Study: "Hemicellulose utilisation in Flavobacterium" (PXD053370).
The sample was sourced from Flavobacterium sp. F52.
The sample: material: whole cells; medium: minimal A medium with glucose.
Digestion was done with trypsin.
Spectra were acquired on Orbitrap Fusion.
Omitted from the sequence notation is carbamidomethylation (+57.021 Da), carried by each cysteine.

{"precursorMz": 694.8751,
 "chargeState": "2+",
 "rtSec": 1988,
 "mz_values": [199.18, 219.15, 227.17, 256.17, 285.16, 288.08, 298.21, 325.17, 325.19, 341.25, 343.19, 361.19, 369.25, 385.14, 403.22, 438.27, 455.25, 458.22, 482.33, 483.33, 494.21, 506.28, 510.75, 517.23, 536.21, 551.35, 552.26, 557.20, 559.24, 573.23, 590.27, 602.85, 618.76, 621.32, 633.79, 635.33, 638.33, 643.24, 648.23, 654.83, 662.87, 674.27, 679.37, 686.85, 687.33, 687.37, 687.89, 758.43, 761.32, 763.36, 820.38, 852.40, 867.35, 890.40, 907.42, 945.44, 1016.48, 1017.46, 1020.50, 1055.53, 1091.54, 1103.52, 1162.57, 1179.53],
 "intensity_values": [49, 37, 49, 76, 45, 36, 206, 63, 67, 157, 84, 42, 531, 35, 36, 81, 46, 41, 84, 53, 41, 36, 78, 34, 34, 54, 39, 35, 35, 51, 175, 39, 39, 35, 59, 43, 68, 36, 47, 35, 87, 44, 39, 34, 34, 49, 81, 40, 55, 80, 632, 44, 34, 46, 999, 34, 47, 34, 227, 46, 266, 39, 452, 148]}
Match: IIAALSGEENMIK
How sure: almost certain, 99%
Theoretical neutral mass: 1387.7381 Da
Backbone bonds with an ion: 7 of 12
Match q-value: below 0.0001
From protein: DNA polymerase I (polA, A0AAC9CZX7)
Measured neutral mass: 1387.736 Da
Residues the ladder does not order: E8-K13
Peak labels:
  199.18 a2+
  227.17 b2+
  256.17 int(IAA)
  298.21 b3+
  341.25 a4+
  343.19 int(AALS)
  369.25 b4+
  482.33 b5+
  510.75 y9++
  551.35 b6-H2O+
  638.33 y12++
  763.36 y6+
  820.38 y7+
  907.42 y8+
  1020.50 y9+
  1091.54 y10+
  1162.57 y11+